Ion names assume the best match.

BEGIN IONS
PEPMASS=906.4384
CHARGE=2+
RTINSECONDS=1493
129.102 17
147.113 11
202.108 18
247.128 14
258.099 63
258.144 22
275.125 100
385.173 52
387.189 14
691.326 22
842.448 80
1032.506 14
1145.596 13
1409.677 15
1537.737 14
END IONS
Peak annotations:
147.113,y1
691.326,y6
1032.506,y9
1145.596,y10
1409.677,y12
1537.737,y13
275.125,b2
129.102,y1-H2O
258.144,y2-H2O
387.189,y3-H2O
385.173,b3-H2O
247.128,a2
Hits:
#1 HHQTYINNLNATEEK, probability 90%
PTMs: none | Chemical formula: C77H118N24O27 | Share of listed intensity explained: 66% | Backbone bonds with an ion: 6 of 14 | Protein's organism: Dreissena polymorpha | Residues whose order the peaks leave open: T4-Y5, N7-L9, N10-E14

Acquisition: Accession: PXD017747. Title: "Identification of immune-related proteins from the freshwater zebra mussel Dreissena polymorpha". This one is from Dreissena polymorpha. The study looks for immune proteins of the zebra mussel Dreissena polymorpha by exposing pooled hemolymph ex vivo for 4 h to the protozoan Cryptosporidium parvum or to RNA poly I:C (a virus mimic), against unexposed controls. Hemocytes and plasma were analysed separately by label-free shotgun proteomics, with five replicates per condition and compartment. Proteins were proteolysed with trypsin. The mass spectrometer used for acquisition was Q Exactive HF.